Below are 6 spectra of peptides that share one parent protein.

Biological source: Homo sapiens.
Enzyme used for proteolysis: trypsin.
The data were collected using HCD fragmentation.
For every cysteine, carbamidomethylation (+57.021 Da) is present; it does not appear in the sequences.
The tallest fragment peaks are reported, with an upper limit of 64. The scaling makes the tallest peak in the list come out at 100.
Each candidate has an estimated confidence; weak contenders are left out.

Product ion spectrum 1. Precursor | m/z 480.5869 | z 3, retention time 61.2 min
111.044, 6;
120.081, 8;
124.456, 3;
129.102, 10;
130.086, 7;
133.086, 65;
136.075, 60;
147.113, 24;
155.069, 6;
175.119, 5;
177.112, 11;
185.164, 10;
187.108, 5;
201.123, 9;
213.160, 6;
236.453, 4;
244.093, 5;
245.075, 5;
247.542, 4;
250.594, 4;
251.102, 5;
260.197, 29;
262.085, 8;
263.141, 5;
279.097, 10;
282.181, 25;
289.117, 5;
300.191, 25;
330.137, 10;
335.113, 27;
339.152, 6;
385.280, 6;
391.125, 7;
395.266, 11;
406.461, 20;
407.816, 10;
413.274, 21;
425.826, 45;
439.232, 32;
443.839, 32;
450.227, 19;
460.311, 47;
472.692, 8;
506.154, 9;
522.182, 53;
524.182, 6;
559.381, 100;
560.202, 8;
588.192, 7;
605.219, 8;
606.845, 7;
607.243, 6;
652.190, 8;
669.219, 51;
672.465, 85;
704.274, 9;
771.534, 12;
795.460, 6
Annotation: y1 +K at 147.113, y2 +L at 260.197, y4 +SL at 460.311, y5 +V at 559.381, y6 +L at 672.465, y7 +V at 771.534, b2 +YD at 279.097, b4 +EN at 522.182, b5 +M[+15.9949] at 669.219, y1-H2O at 129.102, y1-NH3 at 130.086, b5-CH4SO at 605.219, b5-NH3 at 652.190, a2 at 251.102, int VL-CO at 185.164, int VS at 187.108, int SL at 201.123, int VL at 213.160, int EN at 244.093, int DE at 245.075, int NM[+15.9949] at 262.085, int LVS-H2O at 282.181, int LVS at 300.191, int ENM[+15.9949] at 391.125, int LVSL at 413.274, int DENM[+15.9949] at 506.154, Y immonium at 136.075
Sequence: YDENM[+15.9949]VLVSLLK
Est. probability: 0.99

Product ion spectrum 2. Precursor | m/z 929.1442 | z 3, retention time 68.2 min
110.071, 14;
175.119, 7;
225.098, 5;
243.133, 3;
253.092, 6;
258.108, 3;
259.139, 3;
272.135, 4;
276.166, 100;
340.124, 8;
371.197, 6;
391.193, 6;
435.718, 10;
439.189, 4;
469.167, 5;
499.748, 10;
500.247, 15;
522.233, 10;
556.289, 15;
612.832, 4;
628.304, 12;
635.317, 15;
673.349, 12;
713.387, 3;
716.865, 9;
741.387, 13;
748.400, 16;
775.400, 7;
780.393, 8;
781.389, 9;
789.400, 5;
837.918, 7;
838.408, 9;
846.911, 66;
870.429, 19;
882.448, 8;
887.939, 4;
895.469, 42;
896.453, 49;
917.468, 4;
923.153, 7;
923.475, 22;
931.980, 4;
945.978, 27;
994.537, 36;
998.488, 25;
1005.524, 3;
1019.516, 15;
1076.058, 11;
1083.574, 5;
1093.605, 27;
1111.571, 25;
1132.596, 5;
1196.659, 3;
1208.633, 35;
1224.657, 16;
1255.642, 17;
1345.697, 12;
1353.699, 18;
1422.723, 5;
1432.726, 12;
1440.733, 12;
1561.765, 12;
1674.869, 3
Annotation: y1 +R at 175.119, y2 +T at 276.166, y3 +D at 391.193, y4 +M at 522.233, y5 +L at 635.317, y6 +L at 748.400, y7 +F at 895.469, y8 +V at 994.537, y9 +V at 1093.605, y10 +D at 1208.633, y11 +H at 1345.697, y11²⁺ at 673.349, y12 +S at 1432.726, y12²⁺ at 716.865, y13 +E at 1561.765, y13²⁺ at 781.389, b2 +RD at 272.135, b4 +VE at 500.247, b5 +Q at 628.304, b6 +L at 741.387, b7 +E at 870.429, b7²⁺ at 435.718, b8 +Q at 998.488, b8²⁺ at 499.748, b9 +L at 1111.571, b9²⁺ at 556.289, b10 +I at 1224.657, b10²⁺ at 612.832, b11 +E at 1353.699, b12 +S at 1440.733, b13²⁺ +H at 789.400, b14²⁺ +D at 846.911, b15²⁺ +V at 896.453, b16²⁺ +V at 945.978, b17²⁺ +F at 1019.516, b18²⁺ +L at 1076.058, b19²⁺ +L at 1132.596, b21²⁺ +MD at 1255.642, y2-NH3 at 259.139, b12-H2O at 1422.723, b13-H2O²⁺ at 780.393, b15-NH3²⁺ at 887.939, a9 at 1083.574, a10 at 1196.659, precursor-NH3³⁺ at 923.475, int SH at 225.098, int LE at 243.133, int HD at 253.092, int EQ at 258.108, int SHD at 340.124, int ESHD at 469.167, H immonium at 110.071
Sequence: RDVEQLEQLIESHDVVFLLMDTR
Est. probability: 0.99

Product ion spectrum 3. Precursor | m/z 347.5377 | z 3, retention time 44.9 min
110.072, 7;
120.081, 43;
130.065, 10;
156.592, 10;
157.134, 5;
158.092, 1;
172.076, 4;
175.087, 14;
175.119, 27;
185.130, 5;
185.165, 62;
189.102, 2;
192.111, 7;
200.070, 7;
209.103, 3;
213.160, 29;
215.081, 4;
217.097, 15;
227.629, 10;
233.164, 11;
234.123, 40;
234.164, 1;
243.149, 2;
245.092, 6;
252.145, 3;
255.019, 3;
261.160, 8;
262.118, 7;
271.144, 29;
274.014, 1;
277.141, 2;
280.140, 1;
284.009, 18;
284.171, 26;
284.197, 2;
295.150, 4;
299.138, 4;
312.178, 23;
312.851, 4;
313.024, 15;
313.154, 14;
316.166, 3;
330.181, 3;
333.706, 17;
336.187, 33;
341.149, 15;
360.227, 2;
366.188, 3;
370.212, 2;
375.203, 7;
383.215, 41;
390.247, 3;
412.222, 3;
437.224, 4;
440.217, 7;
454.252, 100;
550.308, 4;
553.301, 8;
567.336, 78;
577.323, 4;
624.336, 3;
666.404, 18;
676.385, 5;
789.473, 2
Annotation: y1 +R at 175.119, y2 +H at 312.178, y2²⁺ at 156.592, y3 +A at 383.215, y3²⁺ at 192.111, y4 +A at 454.252, y4²⁺ at 227.629, y5 +L at 567.336, y5²⁺ at 284.171, y6 +V at 666.404, y6²⁺ at 333.706, y7²⁺ +L at 390.247, b2 +NF at 262.118, b3 +L at 375.203, y1-NH3 at 158.092, y2-NH3 at 295.150, y3-NH3 at 366.188, y4-NH3 at 437.224, y5-NH3 at 550.308, b2-NH3 at 245.092, a2 at 234.123, int LA-CO at 157.134, int LA at 185.130, int LV-CO at 185.165, int AH at 209.103, int LV at 213.160, int FL-CO at 233.164, int FL at 261.160, int AAH at 280.140, int VLA at 284.197, int FLV at 360.227, H immonium at 110.072, F immonium at 120.081
Sequence: NFLVLAAHR
Est. probability: 0.99

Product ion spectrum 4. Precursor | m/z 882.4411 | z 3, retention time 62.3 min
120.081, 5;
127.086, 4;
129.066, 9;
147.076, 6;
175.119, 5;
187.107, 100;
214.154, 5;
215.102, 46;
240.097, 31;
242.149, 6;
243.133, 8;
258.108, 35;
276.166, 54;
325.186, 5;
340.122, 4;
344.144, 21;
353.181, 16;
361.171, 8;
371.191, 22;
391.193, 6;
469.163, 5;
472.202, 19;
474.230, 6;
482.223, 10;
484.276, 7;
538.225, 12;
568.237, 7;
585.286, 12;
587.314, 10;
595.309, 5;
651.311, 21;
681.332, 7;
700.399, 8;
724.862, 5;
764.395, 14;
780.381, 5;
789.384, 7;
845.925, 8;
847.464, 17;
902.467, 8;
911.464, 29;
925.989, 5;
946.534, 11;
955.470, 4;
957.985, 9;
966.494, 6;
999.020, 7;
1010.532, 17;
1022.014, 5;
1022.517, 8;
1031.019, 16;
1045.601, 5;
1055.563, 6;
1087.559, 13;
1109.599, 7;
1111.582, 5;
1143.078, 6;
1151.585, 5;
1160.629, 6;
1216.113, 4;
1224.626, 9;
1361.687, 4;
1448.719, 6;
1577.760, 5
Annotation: y1 +R at 175.119, y2 +T at 276.166, y3 +D at 391.193, y4 +M[+15.9949] at 538.225, y5 +L at 651.311, y6 +L at 764.395, y7 +F at 911.464, y8 +V at 1010.532, y9 +V at 1109.599, y10 +D at 1224.626, y11 +H at 1361.687, y12 +S at 1448.719, y12²⁺ at 724.862, y13 +E at 1577.760, y13²⁺ at 789.384, y14²⁺ +I at 845.925, y15²⁺ +L at 902.467, y16²⁺ +Q at 966.494, y17²⁺ +E at 1031.019, y18²⁺ +L at 1087.559, y19²⁺ +Q at 1151.585, y20²⁺ +E at 1216.113, b2 +DV at 215.102, b3 +E at 344.144, b4 +Q at 472.202, b5 +L at 585.286, b8 +EQL at 955.470, y4-CH4SO at 474.230, y5-CH4SO at 587.314, y6-CH4SO at 700.399, y7-CH4SO at 847.464, y8-CH4SO at 946.534, y9-CH4SO at 1045.601, y10-CH4SO at 1160.629, y13-H2O²⁺ at 780.381, y16-NH3²⁺ at 957.985, y17-CH4SO²⁺ at 999.020, y17-H2O²⁺ at 1022.014, y18-CH4SO²⁺ at 1055.563, y19-NH3²⁺ at 1143.078, a2 at 187.107, int QL-CO at 214.154, int EQ-H2O at 240.097, int QL at 242.149, int LE at 243.133, int EQ at 258.108, int SHD at 340.122, int EQL-H2O at 353.181, int EQL at 371.191, int ESHD at 469.163, int LEQL at 484.276, F immonium at 120.081, y17-H2O²⁺ M+1 at 1022.517
Sequence: DVEQLEQLIESHDVVFLLM[+15.9949]DTR
Est. probability: 0.99

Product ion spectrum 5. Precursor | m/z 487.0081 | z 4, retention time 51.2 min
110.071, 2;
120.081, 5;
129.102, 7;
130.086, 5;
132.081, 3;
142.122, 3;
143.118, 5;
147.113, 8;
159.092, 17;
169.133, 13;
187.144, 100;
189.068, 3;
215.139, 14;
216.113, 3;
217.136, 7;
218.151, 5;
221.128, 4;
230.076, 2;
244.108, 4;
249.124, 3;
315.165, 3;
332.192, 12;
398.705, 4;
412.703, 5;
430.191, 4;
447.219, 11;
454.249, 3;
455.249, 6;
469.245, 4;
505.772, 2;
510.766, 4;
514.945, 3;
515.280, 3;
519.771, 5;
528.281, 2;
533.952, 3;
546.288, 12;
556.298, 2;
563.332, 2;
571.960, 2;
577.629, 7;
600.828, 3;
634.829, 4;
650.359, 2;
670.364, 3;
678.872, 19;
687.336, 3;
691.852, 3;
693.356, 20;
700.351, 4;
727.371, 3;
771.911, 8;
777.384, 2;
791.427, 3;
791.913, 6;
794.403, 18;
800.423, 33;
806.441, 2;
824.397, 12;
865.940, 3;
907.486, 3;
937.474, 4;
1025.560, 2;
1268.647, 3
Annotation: y1 +K at 147.113, y2 +A at 218.151, y3 +N at 332.192, y4 +D at 447.219, y5 +V at 546.288, y6 +F at 693.356, y7 +T at 794.403, y8 +I at 907.486, y8²⁺ at 454.249, y10²⁺ +RH at 600.828, y11²⁺ +V at 650.359, y12²⁺ +G at 678.872, y13²⁺ +W at 771.911, y13³⁺ at 514.945, y14²⁺ +G at 800.423, y14³⁺ at 533.952, y15²⁺ +M at 865.940, y15³⁺ at 577.629, b2 +TL at 215.139, b9²⁺ at 519.771, y1-H2O at 129.102, y1-NH3 at 130.086, y3-NH3 at 315.165, y4-NH3 at 430.191, y5-H2O at 528.281, y7-NH3 at 777.384, y12-NH3²⁺ at 670.364, y14-NH3²⁺ at 791.913, b9-H2O²⁺ at 510.766, b12-NH3²⁺ at 691.852, a2 at 187.144, int MG at 189.068, int GW-CO at 216.113, int TF-CO at 221.128, int DN at 230.076, int GW at 244.108, int TF at 249.124, H immonium at 110.071, F immonium at 120.081, W immonium at 159.092, y13³⁺ M+1 at 515.280
Sequence: TLMGWGVRHITFVDNAK
Est. probability: 0.99

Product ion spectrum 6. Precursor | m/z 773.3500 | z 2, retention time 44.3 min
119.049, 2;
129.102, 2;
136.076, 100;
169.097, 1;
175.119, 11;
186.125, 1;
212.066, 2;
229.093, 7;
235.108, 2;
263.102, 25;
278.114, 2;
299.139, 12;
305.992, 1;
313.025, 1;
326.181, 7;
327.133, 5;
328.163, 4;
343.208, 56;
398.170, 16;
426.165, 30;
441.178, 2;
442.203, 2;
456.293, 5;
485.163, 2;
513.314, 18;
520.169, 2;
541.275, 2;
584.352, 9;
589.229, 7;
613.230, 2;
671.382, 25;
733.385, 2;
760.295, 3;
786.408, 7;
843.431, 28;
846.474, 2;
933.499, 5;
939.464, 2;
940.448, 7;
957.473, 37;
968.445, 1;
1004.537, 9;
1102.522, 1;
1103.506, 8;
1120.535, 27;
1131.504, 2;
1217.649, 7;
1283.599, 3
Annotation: y1 +R at 175.119, y3 +PA at 343.208, y4 +L at 456.293, y5 +G at 513.314, y6 +A at 584.352, y7 +S at 671.382, y8 +D at 786.408, y9 +G at 843.431, y10 +N at 957.473, y11 +Y at 1120.535, y12 +Y at 1283.599, b2 +[+42.0106]-GY at 263.102, b3 +Y at 426.165, b4 +Y at 589.229, b6 +NG at 760.295, y3-NH3 at 326.181, y10-H2O at 939.464, y10-NH3 at 940.448, y11-H2O at 1102.522, y11-NH3 at 1103.506, a2 at 235.108, a3 at 398.170, int PA at 169.097, int YN at 278.114, int YY-CO at 299.139, int YY at 327.133, int YYN at 441.178, Y immonium at 136.076
Sequence: [+42.0106]-GYYYNGDSAGLPAR
Est. probability: 0.99

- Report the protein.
  Ubiquitin-like modifier-activating enzyme ATG7 (ATG7, O95352).

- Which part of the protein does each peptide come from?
  GYYYNGDSAGLPAR (49-62), YDENMVLVSLLK (203-214), NFLVLAAHR (247-255), TLMGWGVRHITFVDNAK (373-389), RDVEQLEQLIESHDVVFLLMDTR (456-478), DVEQLEQLIESHDVVFLLMDTR (457-478).

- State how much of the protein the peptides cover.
  75 of 703 residues; coverage 11%.